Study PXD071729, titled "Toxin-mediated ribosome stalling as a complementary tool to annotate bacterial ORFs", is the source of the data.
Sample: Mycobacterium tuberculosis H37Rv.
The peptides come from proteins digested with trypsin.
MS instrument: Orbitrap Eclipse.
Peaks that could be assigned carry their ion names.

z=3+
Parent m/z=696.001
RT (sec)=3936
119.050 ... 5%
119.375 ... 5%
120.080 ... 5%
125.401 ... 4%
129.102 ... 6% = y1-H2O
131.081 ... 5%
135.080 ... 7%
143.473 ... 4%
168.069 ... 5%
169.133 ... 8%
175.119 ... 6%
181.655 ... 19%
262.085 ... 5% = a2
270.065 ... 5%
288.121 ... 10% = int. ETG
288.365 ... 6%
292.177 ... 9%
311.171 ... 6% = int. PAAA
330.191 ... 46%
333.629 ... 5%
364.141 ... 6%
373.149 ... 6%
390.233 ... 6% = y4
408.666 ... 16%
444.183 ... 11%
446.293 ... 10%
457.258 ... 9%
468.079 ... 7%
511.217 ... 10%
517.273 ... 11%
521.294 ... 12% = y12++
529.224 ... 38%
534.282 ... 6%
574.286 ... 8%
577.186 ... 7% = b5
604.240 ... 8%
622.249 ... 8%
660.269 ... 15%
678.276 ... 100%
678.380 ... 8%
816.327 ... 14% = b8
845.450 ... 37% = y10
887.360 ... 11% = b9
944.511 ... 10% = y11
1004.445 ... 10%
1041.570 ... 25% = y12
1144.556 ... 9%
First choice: C[+57.0215]ETGEPAAAASPVGGGANVATAK (fairly high)
PTMs: carbamidomethylation on C1
Formula: C85H140N26O33S
Cleavages seen: 7 of 22
From protein: DNA polymerase III subunit gamma/tau (dnaX, P9WNT9)
Position in protein: 502-524
Taxon: Mycobacterium tuberculosis
Neutral mass: 2084.981 Da